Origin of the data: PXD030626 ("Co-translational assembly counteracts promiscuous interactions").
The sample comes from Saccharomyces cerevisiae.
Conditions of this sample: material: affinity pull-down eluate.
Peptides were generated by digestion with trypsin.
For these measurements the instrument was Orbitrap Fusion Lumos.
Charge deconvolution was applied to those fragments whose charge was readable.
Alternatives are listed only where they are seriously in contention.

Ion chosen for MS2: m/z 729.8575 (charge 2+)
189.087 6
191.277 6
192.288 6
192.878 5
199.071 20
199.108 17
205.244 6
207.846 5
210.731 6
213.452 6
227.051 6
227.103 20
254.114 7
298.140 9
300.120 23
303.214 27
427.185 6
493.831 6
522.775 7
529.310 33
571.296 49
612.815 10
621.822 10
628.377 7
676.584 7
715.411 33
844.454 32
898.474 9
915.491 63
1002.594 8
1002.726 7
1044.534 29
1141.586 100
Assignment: DTTPEAESVPEKR
Est. probability: 99%
Other candidates: none in contention
Modified residues: none
Molecular formula: C60H99N17O25
Mass error: +0.4 ppm
Share of listed intensity explained: 85%
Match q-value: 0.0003
Protein: Coatomer subunit gamma (SEC21, P32074)
Protein positions: 636-648
Taxon: Saccharomyces cerevisiae
Order not shown by the fragments: D1-T2, P10-E11, K12-R13
Peak identities:
189.087 6 a2
191.277 6 ?
192.288 6 ?
192.878 5 ?
199.071 20 b2-H2O
199.108 17 internal TP
205.244 6 ?
207.846 5 ?
210.731 6 ?
213.452 6 ?
227.051 6 ?
227.103 20 internal PE
254.114 7 ?
298.140 9 internal PEA
300.120 23 b3-H2O
303.214 27 y2
427.185 6 internal PEAE
493.831 6 ?
522.775 7 y9 2+
529.310 33 y4
571.296 49 y10 2+
612.815 10 y11-H2O 2+
621.822 10 y11 2+
628.377 7 y5
676.584 7 ?
715.411 33 y6
844.454 32 y7
898.474 9 ?
915.491 63 y8
1002.594 8 ?
1002.726 7 ?
1044.534 29 y9
1141.586 100 y10